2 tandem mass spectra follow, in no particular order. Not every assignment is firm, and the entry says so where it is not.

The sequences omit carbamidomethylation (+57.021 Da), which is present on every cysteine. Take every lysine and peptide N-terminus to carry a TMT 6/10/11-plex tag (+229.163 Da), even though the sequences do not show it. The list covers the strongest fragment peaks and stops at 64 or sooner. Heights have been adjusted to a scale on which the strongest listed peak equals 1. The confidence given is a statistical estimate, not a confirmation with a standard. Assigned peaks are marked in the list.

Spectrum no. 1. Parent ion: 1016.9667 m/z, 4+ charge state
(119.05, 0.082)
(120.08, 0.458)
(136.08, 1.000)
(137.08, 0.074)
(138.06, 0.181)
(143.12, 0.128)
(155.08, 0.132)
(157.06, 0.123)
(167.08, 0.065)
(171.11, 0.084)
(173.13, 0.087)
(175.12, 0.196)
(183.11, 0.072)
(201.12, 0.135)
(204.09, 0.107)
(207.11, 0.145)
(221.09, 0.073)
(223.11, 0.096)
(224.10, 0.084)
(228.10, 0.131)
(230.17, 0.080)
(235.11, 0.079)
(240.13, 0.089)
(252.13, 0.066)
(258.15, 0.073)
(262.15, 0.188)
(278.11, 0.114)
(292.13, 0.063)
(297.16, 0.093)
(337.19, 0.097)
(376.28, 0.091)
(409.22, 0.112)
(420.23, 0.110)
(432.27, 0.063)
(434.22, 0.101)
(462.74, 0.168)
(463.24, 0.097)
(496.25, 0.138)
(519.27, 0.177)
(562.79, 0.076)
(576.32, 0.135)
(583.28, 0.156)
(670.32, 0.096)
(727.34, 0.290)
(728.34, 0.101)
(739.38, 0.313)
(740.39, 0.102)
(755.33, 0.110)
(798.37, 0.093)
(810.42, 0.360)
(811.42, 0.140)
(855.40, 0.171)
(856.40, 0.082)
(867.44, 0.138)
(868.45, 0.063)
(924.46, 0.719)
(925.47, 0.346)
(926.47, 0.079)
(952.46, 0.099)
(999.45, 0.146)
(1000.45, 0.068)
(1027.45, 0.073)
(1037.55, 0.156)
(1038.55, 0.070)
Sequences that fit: unassigned
Measured neutral mass: 4063.838 Da

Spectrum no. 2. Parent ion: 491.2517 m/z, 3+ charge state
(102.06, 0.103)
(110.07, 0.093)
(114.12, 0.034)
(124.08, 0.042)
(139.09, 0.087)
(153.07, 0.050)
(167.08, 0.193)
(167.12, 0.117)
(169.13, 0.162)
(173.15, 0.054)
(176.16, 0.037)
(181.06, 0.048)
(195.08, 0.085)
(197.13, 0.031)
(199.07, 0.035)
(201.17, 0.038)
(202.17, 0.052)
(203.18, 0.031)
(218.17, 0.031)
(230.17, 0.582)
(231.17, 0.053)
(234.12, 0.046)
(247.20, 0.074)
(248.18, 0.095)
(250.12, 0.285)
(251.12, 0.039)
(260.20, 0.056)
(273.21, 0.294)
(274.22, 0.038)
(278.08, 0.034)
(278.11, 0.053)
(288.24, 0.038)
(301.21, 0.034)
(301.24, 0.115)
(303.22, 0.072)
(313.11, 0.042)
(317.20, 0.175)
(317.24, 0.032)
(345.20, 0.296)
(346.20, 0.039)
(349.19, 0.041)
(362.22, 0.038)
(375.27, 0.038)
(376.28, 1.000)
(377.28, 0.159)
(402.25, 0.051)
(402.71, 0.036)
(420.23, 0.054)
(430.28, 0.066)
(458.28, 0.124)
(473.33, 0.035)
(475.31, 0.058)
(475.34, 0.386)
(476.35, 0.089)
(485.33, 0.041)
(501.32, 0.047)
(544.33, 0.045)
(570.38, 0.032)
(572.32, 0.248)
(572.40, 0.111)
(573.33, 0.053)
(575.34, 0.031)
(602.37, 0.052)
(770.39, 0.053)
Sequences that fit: unassigned
Measured neutral mass: 1470.733 Da

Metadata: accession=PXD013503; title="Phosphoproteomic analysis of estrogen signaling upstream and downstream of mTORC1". The analysed material came from Homo sapiens. The data come from Q Exactive. Low-resolution MS/MS; allow 0.5 m/z on fragment masses.